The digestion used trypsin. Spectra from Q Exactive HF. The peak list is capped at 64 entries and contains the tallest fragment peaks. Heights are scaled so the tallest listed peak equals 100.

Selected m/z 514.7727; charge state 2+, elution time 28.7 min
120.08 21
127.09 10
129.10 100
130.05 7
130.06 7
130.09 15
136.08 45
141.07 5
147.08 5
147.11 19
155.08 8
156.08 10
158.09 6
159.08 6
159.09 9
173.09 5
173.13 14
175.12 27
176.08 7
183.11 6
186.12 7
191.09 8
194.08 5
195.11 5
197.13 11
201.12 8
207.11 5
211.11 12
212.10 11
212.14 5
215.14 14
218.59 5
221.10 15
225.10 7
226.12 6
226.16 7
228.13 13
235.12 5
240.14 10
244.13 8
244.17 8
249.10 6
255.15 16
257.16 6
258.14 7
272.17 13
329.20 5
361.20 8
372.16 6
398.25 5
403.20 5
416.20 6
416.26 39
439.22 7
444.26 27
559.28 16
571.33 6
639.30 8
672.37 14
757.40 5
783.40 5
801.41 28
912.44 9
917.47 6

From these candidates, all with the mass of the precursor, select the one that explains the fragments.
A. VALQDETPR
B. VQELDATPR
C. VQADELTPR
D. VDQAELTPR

Candidate B, VQELDATPR. Matched fragment ions of the b and y series: 2 for A, 7 for B, 4 for C and 2 for D.

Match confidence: near certain, 99%
Marked peaks:
m/z 175.12: y1
m/z 272.17: y2
m/z 444.26: y4
m/z 559.28: y5
m/z 672.37: y6
m/z 801.41: y7
m/z 228.13: b2
m/z 158.09: y1-NH3
m/z 255.15: y2-NH3
m/z 783.40: y7-H2O
m/z 912.44: y8-NH3
m/z 211.11: b2-NH3
m/z 639.30: b6-NH3